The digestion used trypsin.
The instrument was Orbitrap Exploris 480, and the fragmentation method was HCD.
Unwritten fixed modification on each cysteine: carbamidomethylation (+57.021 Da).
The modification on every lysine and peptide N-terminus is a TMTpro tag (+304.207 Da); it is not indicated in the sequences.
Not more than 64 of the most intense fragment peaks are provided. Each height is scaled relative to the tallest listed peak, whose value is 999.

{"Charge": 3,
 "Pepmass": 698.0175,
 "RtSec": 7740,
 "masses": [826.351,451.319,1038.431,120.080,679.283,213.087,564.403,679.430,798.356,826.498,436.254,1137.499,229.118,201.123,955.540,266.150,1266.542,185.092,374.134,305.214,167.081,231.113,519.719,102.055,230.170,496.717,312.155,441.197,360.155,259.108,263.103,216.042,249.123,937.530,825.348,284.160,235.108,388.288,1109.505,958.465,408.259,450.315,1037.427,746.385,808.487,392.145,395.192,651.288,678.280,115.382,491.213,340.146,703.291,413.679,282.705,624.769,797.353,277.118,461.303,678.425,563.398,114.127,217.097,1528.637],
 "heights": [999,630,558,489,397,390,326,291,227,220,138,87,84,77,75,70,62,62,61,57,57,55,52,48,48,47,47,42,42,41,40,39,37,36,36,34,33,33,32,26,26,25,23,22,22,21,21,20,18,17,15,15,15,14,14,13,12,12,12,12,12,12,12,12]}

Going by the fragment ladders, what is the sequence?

Charge 3+ and m/z 698.0175 put the neutral mass of the precursor at 2091.031 Da.

From the C-terminus, the y series, with water plus one proton (19.018) as its origin:
y1 451.319: +432.301 = K(+304.21)
y2 564.403: +113.084 = L/I
y3 679.430: +115.027 = D
y4 826.498: +147.068 = F
y5 955.540: +129.042 = E
From the final y ion to the whole peptide (MH+): 1136.50 = a gap, not read here

b ladder (N-terminus first), start = proton (1.007):
b1 436.254: +435.247 = M with the terminal +304.21
b2 679.283: +243.029 = Y(+79.97)
b3 826.351: +147.068 = F
b5 1038.431: +212.080 = a gap consistent with D + P
b6 1137.499: +99.068 = V
b7 1266.542: +129.043 = E
b9 1528.637: +262.095 = a gap consistent with D + F, or M + M
The last b ion falls 545.39 short of MH+ minus water, which corresponds to a gap consistent with K(+304.21) + L/I

So far the sequence reads MY(+79.97)F<212.080>VEFDLK, with masses in place of the unread parts. Any L could be I.

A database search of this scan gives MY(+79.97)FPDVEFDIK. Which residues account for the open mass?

Gap 212.080 -> PD (212.080)
Peptide mass: 2091.029 Da (calculated).

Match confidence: very high, 99%
Peaks accounted for: imm(E) at 102.055 | imm(F) at 120.080 | PD-CO internal at 185.092 | VE-CO internal at 201.123 | PD internal at 213.087 | imm(Y(ph)) at 216.042 | VE internal at 229.118 | FD-CO internal at 235.108 | EF-CO internal at 249.123 | EF-H2O internal at 259.108 | FD internal at 263.103 | EF internal at 277.118 | y2^2 at 282.705 | intact tag at 305.214 | PDV internal at 312.155 | FPD internal at 360.155 | EFD-H2O internal at 374.134 | EFD internal at 392.145 | a1 at 408.259 | b1 at 436.254 | PDVE internal at 441.197 | y1 at 451.319 | DVEF internal at 491.213 | y2 at 564.403 | a2 at 651.288 | b2 at 679.283 | y3 at 679.430 | PDVEFD internal at 703.291 | a3 at 798.356 | y4-H2O at 808.487 | b3 at 826.351 | y4 at 826.498 | y5-H2O at 937.530 | y5 at 955.540 | b5 at 1038.431 | a6 at 1109.505 | b6 at 1137.499 | b7 at 1266.542 | b9 at 1528.637